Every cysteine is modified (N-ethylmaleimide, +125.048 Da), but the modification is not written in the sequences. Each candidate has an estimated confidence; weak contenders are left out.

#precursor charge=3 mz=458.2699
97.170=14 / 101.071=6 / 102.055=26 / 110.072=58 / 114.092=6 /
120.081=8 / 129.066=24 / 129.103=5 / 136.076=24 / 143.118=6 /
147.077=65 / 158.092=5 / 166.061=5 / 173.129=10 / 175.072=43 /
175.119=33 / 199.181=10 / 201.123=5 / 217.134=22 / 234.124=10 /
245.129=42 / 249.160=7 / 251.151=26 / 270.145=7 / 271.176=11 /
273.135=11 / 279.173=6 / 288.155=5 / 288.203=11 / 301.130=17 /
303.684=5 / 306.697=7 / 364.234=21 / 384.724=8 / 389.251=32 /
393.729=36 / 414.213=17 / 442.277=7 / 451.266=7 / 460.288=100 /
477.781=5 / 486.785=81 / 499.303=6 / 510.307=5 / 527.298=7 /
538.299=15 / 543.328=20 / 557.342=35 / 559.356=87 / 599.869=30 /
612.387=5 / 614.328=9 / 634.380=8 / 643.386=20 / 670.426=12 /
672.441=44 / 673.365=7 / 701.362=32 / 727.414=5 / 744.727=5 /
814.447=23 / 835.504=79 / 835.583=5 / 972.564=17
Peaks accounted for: 175.119 y1 +R | 288.203 y2 +I | 389.251 y3 +T | 460.288 y4 +A | 559.356 y5 +V | 672.441 y6 +I | 835.504 y7 +Y | 972.564 y8 +H | 486.785 y8++ | 543.328 y9++ +L | 599.869 y10++ +L | 643.386 y11++ +S | 175.072 b2 +SS | 288.155 b3 +L | 538.299 b5 +LH | 701.362 b6 +Y | 814.447 b7 +I | 158.092 y1-NH3 | 271.176 y2-NH3 | 442.277 y4-H2O | 477.781 y8-H2O++ | 634.380 y11-H2O++ | 270.145 b3-H2O | 147.077 a2 | 510.307 a5 | 673.365 a6 | 173.129 internal SL-CO | 201.123 internal SL | 251.151 internal LH | 273.135 internal HY-CO | 301.130 internal HY | 364.234 internal LLH | 414.213 internal LHY | 451.266 internal SLLH | 527.298 internal LLHY | 110.072 Imm-H | 136.076 Imm-Y
Peptide call: SSLLHYIVATIR (prob. 0.99)
Mods: none
Theoretical neutral mass: 1371.7874 Da
Precursor mass error: +0.3 ppm
Bonds covered: 11 of 11
Precursor neutral mass: 1371.788 Da
Residues the ladder does not order: none

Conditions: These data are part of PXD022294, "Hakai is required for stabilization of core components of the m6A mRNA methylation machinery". Organism(s): Drosophila melanogaster. Conditions of this sample: strain: S2R+; material: cells; genotype: control knockdown (lacZ dsRNA). Proteins were cut into peptides with trypsin. The fragmentation method was HCD, and the measurements were made on Q Exactive Plus.